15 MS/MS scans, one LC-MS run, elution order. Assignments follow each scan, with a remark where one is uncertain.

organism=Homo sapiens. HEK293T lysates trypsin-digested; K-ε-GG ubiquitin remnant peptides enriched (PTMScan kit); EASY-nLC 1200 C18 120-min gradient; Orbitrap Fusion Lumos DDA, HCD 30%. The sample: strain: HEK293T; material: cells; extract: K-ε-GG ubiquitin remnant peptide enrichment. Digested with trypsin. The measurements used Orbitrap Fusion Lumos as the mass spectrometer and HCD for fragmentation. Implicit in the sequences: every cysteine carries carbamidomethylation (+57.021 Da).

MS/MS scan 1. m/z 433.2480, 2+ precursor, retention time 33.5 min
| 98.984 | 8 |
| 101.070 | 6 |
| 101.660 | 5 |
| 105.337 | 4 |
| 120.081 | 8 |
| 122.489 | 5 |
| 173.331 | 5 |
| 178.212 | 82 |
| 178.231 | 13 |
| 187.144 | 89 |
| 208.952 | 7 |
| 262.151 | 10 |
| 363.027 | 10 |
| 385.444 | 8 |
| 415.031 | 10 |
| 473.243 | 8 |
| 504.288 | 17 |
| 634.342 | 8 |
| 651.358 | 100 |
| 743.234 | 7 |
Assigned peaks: -
Peptide candidates: no confident match
Measured neutral mass: 864.481 Da

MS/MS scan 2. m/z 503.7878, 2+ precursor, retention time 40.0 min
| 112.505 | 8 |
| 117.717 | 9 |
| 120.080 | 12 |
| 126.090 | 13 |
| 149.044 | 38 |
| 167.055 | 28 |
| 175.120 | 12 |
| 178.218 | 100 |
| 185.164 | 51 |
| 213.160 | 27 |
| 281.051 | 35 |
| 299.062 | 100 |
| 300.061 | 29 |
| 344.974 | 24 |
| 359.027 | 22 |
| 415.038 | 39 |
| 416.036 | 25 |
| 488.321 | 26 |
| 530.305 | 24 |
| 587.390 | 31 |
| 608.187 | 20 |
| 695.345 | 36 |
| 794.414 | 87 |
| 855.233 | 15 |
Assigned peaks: 175.120 [y1+], 695.345 [y4+], 794.414 [y5+], 213.160 [b2+], 185.164 [a2+]
Peptide candidates:
- VIVDK[GG]YR [0.60]
Measured neutral mass: 1005.561 Da

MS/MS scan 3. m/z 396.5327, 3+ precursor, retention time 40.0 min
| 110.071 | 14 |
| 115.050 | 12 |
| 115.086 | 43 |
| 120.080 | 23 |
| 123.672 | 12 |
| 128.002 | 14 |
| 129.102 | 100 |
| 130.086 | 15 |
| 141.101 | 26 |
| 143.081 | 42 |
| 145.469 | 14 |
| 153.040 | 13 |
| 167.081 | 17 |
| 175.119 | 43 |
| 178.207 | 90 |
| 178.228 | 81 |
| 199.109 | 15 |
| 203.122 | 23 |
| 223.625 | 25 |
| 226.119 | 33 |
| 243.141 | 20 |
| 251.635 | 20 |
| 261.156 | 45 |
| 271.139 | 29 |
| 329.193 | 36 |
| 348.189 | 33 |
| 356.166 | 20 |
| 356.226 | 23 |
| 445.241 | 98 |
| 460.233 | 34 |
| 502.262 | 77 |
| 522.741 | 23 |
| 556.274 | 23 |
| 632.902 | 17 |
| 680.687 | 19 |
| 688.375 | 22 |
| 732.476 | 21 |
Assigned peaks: -
Peptide candidates: none found
Measured neutral mass: 1186.576 Da

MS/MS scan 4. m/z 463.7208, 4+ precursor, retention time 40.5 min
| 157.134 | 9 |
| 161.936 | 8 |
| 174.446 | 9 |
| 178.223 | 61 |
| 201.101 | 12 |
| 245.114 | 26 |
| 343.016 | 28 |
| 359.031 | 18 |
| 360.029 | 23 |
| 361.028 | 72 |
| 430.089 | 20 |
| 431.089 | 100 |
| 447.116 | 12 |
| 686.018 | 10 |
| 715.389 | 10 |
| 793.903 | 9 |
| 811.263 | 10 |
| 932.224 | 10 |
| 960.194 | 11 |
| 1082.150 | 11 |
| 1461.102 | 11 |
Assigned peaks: -
Peptide candidates: no confident match
Measured neutral mass: 1850.854 Da

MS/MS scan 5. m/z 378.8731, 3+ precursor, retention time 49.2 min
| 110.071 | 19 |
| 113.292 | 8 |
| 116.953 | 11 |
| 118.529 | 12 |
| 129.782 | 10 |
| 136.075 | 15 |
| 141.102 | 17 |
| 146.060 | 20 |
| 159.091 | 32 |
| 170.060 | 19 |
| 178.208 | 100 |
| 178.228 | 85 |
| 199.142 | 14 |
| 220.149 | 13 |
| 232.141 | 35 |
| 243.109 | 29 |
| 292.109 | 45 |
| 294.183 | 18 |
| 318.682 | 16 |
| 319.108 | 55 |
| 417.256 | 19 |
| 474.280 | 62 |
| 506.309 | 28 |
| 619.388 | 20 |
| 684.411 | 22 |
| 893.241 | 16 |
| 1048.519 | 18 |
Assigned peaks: 232.141 [y2+], 474.280 [y3+], 294.183 [y4++], 684.411 [y5+], 136.075 [immonium Y], 159.091 [immonium W]
Peptide candidates:
- WYTPIK[GG]GR [0.85]
Formula: C53H79N15O13
Matched intensity: 24%
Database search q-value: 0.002
Measured neutral mass: 1133.597 Da

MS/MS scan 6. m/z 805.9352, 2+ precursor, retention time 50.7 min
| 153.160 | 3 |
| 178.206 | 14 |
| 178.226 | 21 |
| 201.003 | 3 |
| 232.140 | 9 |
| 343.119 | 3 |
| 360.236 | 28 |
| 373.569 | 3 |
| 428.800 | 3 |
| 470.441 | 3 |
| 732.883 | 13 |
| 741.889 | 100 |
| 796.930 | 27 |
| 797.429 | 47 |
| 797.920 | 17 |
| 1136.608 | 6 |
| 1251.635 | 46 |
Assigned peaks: -
Peptide candidates: none found
Measured neutral mass: 1609.856 Da

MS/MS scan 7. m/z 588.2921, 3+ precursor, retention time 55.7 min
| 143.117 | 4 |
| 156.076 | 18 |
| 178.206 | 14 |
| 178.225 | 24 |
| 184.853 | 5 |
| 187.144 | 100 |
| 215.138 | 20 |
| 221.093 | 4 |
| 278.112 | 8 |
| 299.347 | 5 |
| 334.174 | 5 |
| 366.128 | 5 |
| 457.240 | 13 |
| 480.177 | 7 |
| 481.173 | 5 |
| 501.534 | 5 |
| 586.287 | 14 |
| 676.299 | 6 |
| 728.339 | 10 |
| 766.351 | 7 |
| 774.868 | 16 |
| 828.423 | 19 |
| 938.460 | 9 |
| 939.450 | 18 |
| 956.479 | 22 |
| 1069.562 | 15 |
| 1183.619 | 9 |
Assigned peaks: -
Peptide candidates: no peptide assigned
Measured neutral mass: 1761.854 Da

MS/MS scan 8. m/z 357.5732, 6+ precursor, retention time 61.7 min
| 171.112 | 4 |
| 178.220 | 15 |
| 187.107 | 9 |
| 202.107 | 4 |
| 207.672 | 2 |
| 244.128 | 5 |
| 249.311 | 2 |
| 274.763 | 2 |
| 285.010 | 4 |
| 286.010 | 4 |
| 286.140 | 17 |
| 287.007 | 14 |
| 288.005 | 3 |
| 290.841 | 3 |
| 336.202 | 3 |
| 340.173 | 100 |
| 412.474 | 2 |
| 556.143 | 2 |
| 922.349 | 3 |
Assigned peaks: -
Peptide candidates: unidentified
Measured neutral mass: 2139.396 Da

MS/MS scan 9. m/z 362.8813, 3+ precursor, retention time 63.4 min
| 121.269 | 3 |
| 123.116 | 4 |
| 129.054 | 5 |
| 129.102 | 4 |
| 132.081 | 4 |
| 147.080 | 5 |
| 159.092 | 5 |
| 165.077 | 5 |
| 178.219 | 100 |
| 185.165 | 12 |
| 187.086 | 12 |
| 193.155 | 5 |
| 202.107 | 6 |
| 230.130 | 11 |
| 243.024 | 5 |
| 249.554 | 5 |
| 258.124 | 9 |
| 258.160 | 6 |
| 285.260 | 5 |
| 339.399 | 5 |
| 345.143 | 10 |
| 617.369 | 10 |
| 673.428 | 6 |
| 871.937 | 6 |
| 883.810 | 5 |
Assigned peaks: -
Peptide candidates: no confident match
Measured neutral mass: 1085.622 Da

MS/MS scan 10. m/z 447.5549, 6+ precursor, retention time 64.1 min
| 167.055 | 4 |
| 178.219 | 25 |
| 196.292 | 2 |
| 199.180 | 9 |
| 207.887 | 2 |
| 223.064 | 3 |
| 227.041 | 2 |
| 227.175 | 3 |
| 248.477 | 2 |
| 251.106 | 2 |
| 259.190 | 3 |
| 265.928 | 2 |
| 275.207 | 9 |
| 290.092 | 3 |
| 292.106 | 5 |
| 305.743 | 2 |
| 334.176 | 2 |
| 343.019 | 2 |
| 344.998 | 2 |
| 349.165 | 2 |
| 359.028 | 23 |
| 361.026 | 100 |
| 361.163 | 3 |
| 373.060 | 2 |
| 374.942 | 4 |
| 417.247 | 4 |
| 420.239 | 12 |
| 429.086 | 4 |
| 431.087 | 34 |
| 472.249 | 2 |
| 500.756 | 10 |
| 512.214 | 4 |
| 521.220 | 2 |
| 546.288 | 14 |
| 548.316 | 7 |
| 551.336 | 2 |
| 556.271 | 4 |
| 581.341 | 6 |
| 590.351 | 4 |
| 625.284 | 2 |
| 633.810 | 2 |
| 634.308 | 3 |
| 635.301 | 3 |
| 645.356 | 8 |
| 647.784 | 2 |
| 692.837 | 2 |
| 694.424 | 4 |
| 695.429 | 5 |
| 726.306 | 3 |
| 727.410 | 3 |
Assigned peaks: -
Peptide candidates: not identified
Measured neutral mass: 2679.286 Da

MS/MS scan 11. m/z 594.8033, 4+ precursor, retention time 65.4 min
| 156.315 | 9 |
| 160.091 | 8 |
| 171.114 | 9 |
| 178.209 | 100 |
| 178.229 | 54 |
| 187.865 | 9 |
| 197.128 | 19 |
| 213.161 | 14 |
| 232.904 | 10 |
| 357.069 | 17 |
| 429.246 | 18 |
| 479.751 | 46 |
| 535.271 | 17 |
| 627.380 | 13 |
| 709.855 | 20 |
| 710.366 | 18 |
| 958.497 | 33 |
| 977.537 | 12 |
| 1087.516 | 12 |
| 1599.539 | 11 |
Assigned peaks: -
Peptide candidates: no reliable match
Measured neutral mass: 2375.184 Da

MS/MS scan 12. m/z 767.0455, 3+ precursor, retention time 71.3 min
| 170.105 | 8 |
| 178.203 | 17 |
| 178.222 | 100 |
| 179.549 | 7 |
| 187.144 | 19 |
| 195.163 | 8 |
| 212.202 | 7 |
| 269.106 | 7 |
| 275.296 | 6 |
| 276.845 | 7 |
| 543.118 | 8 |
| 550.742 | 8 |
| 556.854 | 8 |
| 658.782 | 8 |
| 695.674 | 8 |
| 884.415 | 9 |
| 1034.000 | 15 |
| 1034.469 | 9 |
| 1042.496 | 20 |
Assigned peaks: -
Peptide candidates: none found
Measured neutral mass: 2298.115 Da

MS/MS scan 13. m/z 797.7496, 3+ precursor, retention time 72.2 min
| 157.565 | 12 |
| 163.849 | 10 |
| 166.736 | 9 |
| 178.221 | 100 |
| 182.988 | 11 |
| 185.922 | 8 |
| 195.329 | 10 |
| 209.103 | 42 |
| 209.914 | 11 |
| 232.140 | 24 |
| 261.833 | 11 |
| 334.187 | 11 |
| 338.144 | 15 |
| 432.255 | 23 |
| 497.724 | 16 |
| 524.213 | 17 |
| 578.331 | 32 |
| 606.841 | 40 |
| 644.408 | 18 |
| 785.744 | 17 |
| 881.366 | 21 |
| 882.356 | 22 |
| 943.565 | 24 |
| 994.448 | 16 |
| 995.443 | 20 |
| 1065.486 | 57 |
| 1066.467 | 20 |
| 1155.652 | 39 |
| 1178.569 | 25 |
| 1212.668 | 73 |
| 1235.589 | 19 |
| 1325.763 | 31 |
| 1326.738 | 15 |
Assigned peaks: -
Peptide candidates: unidentified
Measured neutral mass: 2390.227 Da

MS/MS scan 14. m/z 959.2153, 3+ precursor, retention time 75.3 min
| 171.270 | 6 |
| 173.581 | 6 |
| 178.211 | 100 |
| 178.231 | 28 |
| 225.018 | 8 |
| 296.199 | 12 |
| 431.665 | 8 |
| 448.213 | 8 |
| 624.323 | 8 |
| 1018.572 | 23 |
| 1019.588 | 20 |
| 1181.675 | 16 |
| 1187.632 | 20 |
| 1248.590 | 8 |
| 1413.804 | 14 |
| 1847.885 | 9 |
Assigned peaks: -
Peptide candidates: none found
Measured neutral mass: 2874.624 Da

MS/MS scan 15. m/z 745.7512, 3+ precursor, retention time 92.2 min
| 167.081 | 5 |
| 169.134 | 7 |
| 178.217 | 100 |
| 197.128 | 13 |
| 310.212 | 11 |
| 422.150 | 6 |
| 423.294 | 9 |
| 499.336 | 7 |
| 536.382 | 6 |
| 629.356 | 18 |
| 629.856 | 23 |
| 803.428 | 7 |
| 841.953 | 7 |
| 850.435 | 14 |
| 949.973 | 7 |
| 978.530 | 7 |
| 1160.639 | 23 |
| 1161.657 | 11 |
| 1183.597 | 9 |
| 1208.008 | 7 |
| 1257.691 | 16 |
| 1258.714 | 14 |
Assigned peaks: -
Peptide candidates: none found
Measured neutral mass: 2234.232 Da